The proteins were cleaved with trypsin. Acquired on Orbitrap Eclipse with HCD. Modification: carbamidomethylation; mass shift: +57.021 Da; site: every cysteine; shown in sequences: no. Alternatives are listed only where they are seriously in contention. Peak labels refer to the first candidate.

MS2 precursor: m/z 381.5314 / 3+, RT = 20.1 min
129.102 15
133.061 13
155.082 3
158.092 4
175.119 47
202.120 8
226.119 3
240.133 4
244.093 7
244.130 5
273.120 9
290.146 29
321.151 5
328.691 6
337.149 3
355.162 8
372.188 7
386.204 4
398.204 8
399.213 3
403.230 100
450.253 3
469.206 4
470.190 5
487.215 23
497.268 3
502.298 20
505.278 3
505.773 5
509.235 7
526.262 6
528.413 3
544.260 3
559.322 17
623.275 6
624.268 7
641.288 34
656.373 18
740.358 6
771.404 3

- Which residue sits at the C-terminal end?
  Arginine (R)

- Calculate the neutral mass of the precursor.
  1141.572 Da, found by subtracting 1.00728 from the m/z and multiplying the difference by 3.

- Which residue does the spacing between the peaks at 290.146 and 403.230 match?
  A gap of 113.084 fits leucine or isoleucine (L/I), residue mass 113.084.

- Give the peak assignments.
  175.12 [y1], 290.15 [y2], 403.23 [y3], 202.12 [y3 2+], 502.30 [y4], 641.29 [b5], 740.36 [b6], 158.09 [y1-NH3], 273.12 [y2-NH3], 386.20 [y3-NH3], 505.77 [y8-H2O 2+], 624.27 [b5-NH3]

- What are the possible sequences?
  NYYSLVLDR (very likely)